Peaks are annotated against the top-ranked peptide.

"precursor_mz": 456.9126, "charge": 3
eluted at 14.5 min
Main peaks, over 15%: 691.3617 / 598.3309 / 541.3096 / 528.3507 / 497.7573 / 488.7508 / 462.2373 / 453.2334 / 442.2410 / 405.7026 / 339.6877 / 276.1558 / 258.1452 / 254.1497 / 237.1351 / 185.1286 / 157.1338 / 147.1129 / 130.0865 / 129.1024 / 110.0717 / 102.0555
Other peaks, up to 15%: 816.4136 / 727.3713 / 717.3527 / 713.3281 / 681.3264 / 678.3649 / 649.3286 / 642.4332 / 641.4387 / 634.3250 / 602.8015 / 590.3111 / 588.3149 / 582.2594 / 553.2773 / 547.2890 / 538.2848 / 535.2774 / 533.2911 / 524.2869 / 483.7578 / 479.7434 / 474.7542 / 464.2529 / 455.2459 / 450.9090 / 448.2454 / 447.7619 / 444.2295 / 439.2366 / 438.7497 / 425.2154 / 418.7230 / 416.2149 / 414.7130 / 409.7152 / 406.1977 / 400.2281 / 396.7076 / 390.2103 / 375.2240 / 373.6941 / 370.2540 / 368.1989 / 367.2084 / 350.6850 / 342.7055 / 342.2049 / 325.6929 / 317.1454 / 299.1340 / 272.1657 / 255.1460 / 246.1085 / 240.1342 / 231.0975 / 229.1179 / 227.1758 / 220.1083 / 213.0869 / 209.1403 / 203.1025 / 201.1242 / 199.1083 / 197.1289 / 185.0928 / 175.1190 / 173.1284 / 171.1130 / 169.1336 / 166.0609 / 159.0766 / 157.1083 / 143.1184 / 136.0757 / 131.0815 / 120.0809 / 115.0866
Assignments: y1 at 147.1129 | y2 at 276.1558 | y3 at 375.2240 | y5 at 533.2911 | y6 at 590.3111 | y7 at 691.3617 | y8^2+ at 414.7130 | y9^2+ at 464.2529 | b4 at 442.2410 | b5 at 541.3096 | b6 at 678.3649 | b6^2+ at 339.6877 | b7^2+ at 390.2103 | b8^2+ at 418.7230 | b9^2+ at 462.2373 | b10^2+ at 497.7573 | b11^2+ at 547.2890 | y1-H2O at 129.1024 | y1-NH3 at 130.0865 | y2-H2O at 258.1452 | y8-NH3^2+ at 406.1977 | y9-H2O^2+ at 455.2459 | b4-NH3 at 425.2154 | b5-NH3 at 524.2869 | b8-H2O^2+ at 409.7152 | b9-H2O^2+ at 453.2334 | b10-H2O^2+ at 488.7508 | b11-H2O^2+ at 538.2848 | b12-H2O^2+ at 602.8015 | prec-H2O^3+ at 450.9090 | internal-TG-CO at 131.0815 | internal-GI-CO at 143.1184 | internal-TG at 159.0766 | internal-GI at 171.1130 | internal-ID-CO at 201.1242 | internal-VH-CO at 209.1403 | internal-ID at 229.1179 | internal-VH at 237.1351 | internal-TGS at 246.1085 | internal-TGSA at 317.1454 | E immonium at 102.0555 | H immonium at 110.0717
Candidate peptides:
#1 RGIDVHTGSAVEK | 0.99
Chemical formula: C57H97N19O20
Calculated mass: 1367.7157 Da
Precursor mass error: +0.2 ppm
Matched intensity: 64%
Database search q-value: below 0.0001
Source protein: Dihydrolipoyl dehydrogenase (lpdA, Q1D4M9)
Position in protein: 228-240
Protein's organism: Myxococcus xanthus

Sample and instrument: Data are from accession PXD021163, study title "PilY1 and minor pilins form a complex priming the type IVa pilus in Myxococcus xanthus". Taxon: Myxococcus xanthus DK 1622. Conditions of this sample: strain: DK1622 derivative. The proteins had been digested by trypsin. Which instrument? Q Exactive.